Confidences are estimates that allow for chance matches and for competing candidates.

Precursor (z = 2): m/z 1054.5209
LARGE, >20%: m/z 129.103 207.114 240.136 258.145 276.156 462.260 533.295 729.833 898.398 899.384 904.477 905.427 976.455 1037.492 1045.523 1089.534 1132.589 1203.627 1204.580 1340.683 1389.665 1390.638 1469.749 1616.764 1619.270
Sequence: YAGSLFEHALDANSVASVEK (secure, 99%)
Chemical formula: C93H142N24O32
Calculated mass: 2107.0222 Da
Backbone bonds with an ion: 10 of 19
Organism: Brucella abortus
Neutral mass: 2107.027 Da
Stretches of unproven order: Y1-F6, A12-N13, S14-V15, S17-V18, E19-K20
Fragment matches: y1-H2O (129.103), a2 (207.114), y2-H2O (258.145), y2 (276.156), y4 (462.260), y5 (533.295), b14-H2O²⁺ (729.833), y9 (904.477), b8 (905.427), b9 (976.455), p-H2O²⁺ (1045.523), b10 (1089.534), y11 (1132.589), y12 (1203.627), b11 (1204.580), y13 (1340.683), b13 (1389.665), y14 (1469.749)

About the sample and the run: Organism(s): Brucella abortus. Sample details: strain: 104-M; material: cells. The proteins underwent trypsin digestion. Measurements were performed with Q Exactive as the instrument.